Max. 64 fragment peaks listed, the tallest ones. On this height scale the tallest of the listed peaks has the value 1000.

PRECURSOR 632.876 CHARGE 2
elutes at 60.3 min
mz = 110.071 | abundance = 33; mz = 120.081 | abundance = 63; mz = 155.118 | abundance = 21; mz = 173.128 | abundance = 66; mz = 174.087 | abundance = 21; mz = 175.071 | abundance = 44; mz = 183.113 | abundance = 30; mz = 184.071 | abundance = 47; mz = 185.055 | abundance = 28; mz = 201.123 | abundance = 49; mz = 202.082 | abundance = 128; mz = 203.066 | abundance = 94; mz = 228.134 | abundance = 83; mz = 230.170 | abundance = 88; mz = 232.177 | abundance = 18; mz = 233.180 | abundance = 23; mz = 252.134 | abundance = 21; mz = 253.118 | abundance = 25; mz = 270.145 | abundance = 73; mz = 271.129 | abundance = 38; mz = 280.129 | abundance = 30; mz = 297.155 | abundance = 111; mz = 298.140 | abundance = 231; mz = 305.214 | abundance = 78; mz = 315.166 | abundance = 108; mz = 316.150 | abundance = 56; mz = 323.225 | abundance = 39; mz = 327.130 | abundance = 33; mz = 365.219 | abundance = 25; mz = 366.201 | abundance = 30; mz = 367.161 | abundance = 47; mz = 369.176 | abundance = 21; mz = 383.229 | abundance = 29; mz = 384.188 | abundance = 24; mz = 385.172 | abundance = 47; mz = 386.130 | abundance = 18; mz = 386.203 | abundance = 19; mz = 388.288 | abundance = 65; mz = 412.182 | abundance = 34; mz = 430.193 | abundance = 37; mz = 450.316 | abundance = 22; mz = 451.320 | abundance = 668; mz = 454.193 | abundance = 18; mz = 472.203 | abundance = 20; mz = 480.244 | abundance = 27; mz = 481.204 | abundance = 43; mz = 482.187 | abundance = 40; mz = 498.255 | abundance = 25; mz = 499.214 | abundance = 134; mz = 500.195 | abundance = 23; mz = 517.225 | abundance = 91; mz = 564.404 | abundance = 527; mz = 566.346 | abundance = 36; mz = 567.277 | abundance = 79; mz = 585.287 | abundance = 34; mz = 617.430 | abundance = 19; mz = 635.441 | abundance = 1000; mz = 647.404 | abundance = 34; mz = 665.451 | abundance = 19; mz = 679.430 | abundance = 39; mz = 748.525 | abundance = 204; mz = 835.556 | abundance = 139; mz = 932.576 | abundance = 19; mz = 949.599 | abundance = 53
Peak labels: 451.320 -> y1, 564.404 -> y2, 635.441 -> y3, 748.525 -> y4, 835.556 -> y5, 949.599 -> y6, 203.066 -> b2, 316.150 -> b3, 430.193 -> b4, 517.225 -> b5, 617.430 -> y3-H2O, 932.576 -> y6-NH3, 185.055 -> b2-H2O, 298.140 -> b3-H2O, 412.182 -> b4-H2O, 499.214 -> b5-H2O, 500.195 -> b5-NH3, 175.071 -> a2, 173.128 -> SL-CO internal, 174.087 -> NS-CO internal, 183.113 -> SL-H2O internal, 184.071 -> NS-H2O internal, 201.123 -> SL internal, 202.082 -> NS internal, 228.134 -> LN internal, 297.155 -> SLN-H2O internal, 315.166 -> SLN internal, 386.203 -> NSIA internal, 305.214 -> tag ion
Proposed sequence: DSLNSIALK(+304.21) 99%
Modifications: a TMTpro tag on K9
Formula: C49[13C]7H98N12[15N]2O18
Cleavages seen: 7 of 8
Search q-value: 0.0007
Species: Rattus norvegicus

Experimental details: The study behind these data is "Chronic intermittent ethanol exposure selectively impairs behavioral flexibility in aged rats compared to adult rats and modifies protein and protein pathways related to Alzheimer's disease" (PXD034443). The sample comes from Rattus norvegicus. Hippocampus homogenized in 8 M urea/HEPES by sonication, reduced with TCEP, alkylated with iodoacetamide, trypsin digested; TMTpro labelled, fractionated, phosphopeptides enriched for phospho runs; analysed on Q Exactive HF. Sample details: material: hippocampus; time: young adult (8 weeks old at start); tmt mix: ethanol gavage and water gavage rats; fraction: 21. enzyme=trypsin. Instrument used: Q Exactive HF.